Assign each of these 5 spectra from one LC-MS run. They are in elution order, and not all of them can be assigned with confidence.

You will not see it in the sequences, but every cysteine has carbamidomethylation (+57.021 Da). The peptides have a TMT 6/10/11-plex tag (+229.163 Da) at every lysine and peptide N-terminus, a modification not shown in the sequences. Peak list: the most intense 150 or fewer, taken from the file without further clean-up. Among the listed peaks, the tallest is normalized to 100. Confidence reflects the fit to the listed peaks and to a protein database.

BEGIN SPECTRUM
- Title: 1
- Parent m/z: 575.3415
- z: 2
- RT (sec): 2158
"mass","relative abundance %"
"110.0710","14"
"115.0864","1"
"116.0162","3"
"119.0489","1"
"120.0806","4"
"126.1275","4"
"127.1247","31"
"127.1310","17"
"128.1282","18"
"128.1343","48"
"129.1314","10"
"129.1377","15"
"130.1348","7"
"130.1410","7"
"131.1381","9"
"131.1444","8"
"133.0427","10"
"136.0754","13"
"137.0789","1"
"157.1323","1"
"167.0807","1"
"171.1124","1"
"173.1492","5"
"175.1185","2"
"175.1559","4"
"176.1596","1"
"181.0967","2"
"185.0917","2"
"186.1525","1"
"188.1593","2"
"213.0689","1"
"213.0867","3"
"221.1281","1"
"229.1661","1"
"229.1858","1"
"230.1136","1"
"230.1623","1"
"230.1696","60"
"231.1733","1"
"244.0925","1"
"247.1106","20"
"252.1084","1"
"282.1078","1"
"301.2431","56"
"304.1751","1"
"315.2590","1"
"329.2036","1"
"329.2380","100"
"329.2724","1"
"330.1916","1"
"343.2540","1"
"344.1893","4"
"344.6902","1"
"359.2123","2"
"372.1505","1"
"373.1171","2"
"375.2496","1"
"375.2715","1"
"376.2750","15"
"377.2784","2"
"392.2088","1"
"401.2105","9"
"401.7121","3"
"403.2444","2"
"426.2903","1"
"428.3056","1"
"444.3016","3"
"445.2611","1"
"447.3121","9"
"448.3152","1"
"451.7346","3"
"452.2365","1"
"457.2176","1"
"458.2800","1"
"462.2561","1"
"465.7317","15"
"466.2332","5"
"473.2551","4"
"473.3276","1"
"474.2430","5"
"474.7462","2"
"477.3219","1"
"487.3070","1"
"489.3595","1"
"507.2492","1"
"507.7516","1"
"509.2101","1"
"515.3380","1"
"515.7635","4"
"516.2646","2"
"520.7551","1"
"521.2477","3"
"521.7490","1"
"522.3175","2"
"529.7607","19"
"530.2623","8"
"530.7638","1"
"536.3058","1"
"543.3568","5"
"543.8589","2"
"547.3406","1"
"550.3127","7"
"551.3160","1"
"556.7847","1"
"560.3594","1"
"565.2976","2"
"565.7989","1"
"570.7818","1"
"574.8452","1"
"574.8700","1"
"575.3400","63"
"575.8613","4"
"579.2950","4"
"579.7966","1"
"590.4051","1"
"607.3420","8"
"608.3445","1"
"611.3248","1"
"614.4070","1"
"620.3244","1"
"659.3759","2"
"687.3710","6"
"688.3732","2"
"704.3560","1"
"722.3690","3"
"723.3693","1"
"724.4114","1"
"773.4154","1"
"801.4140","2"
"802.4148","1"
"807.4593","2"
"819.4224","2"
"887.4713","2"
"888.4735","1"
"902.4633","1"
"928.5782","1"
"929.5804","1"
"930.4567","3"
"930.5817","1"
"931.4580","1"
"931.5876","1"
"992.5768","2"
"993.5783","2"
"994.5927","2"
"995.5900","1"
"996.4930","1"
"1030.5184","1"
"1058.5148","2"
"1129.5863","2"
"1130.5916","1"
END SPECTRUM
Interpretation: unknown
Measured neutral mass: 1148.668 Da

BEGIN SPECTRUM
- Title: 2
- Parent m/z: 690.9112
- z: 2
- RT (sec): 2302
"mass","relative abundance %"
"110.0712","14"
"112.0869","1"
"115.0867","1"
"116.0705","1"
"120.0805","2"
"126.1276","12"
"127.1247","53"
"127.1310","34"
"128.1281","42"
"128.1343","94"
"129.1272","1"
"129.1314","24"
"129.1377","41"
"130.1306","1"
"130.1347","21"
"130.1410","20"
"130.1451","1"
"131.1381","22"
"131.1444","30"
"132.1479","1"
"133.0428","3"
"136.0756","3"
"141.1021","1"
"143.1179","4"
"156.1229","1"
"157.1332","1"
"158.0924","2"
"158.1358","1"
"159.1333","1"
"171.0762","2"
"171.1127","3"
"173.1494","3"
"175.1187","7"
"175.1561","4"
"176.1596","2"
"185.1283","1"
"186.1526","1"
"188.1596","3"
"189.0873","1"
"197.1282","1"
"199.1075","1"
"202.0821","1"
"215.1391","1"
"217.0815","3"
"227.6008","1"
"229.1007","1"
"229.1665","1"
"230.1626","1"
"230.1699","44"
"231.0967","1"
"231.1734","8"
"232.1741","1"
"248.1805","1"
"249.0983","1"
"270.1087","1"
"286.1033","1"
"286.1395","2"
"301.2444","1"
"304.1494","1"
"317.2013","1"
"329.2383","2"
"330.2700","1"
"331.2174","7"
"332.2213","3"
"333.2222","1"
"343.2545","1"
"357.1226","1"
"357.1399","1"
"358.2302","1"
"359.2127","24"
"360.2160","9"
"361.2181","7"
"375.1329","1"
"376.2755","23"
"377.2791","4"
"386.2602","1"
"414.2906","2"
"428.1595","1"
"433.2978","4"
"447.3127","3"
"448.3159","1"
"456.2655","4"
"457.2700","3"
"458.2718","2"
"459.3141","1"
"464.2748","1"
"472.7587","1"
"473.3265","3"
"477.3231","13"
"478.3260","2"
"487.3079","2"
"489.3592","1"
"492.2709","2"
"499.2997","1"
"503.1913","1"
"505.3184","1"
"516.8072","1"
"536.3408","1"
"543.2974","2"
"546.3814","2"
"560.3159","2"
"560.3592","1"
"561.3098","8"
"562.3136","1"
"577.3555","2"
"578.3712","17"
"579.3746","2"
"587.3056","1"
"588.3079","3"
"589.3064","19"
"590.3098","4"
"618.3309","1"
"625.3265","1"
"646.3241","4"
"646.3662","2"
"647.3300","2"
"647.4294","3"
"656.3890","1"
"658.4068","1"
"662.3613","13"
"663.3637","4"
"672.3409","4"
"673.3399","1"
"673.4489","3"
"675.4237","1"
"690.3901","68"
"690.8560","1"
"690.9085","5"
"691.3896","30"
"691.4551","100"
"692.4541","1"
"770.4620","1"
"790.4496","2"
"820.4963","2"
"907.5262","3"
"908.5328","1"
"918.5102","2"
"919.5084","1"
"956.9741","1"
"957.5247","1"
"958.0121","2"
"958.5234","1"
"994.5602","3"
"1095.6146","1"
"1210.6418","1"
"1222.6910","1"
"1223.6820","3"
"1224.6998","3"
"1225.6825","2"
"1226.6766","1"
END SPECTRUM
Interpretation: unknown
Measured neutral mass: 1379.808 Da

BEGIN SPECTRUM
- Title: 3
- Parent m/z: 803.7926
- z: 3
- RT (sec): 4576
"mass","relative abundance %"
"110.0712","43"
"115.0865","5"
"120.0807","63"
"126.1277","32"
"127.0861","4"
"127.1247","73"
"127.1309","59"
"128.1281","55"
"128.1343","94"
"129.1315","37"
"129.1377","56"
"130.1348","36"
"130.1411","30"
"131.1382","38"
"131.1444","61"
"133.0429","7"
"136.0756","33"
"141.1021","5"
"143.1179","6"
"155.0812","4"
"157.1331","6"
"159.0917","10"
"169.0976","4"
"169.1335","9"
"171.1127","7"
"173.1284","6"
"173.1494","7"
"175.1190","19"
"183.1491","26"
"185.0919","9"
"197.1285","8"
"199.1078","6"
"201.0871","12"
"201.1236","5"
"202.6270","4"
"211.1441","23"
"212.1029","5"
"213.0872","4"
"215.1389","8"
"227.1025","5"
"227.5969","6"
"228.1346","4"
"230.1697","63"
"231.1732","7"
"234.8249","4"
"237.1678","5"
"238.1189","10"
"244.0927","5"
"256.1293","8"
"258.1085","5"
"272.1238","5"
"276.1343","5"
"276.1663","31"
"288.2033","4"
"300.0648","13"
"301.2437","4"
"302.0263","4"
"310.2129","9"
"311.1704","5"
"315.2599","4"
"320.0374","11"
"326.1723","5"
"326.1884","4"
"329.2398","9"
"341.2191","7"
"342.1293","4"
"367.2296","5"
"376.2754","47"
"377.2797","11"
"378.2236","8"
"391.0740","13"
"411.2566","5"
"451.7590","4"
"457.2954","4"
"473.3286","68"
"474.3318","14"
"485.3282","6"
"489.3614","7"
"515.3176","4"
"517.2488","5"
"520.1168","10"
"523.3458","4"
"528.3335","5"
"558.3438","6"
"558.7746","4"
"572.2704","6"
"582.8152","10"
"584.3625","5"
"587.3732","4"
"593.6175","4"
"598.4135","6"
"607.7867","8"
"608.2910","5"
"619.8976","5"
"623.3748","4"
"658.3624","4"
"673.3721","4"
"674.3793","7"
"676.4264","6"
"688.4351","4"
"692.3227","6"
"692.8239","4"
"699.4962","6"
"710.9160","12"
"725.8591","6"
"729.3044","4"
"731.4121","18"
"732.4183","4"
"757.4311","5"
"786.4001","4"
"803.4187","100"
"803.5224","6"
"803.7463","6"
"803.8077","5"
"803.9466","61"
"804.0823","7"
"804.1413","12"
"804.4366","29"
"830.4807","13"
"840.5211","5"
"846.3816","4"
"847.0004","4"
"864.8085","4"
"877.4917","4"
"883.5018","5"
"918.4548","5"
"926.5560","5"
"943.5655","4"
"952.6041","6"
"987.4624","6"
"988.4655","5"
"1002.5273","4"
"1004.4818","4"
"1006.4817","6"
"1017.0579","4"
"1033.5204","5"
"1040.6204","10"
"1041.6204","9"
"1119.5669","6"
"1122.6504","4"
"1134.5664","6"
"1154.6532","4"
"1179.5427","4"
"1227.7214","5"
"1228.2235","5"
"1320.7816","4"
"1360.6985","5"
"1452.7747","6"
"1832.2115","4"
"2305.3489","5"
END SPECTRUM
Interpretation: unassigned
Measured neutral mass: 2408.356 Da

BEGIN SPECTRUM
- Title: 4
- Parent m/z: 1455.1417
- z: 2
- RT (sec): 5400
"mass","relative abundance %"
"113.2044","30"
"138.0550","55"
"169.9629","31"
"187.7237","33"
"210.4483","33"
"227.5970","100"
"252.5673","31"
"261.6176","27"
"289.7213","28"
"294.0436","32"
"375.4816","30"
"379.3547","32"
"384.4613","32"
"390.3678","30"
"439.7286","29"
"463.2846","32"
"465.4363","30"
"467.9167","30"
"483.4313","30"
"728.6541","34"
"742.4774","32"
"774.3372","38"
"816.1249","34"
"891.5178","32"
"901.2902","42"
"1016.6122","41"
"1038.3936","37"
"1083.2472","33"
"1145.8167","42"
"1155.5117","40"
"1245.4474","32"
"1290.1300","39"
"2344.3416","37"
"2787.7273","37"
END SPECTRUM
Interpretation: unidentified
Measured neutral mass: 2908.269 Da

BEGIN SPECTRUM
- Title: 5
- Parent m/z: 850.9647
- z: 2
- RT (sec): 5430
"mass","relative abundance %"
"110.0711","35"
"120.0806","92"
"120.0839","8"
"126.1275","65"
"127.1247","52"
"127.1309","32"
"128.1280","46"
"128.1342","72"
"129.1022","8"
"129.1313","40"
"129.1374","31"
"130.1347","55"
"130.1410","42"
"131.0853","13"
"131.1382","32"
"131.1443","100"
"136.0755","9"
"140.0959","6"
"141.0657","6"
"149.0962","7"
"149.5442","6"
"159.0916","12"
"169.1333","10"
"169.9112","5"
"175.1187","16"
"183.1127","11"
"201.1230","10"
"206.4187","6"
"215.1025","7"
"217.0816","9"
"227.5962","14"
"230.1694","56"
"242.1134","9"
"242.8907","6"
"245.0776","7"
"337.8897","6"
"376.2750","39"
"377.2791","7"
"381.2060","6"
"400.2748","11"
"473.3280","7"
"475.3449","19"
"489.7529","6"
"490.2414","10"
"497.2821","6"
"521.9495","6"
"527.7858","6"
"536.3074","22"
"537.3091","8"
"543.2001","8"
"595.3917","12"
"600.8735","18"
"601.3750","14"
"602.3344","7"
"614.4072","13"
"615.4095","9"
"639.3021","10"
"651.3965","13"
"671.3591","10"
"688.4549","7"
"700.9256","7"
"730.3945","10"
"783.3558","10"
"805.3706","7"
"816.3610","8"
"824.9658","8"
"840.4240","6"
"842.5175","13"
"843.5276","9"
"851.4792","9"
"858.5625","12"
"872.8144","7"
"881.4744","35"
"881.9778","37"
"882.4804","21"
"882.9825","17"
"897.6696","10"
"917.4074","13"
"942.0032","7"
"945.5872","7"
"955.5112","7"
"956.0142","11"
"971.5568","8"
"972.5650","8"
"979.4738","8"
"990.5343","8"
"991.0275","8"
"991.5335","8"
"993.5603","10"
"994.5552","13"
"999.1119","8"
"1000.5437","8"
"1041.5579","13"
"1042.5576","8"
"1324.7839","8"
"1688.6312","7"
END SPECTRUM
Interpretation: unknown
Measured neutral mass: 1699.915 Da

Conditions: The sample was sourced from Mus musculus. Experimental condition: strain: C57BL/6N; sex: male and female mixed in TMT set. The protease used was trypsin. Acquisition: HCD on Orbitrap Exploris 240.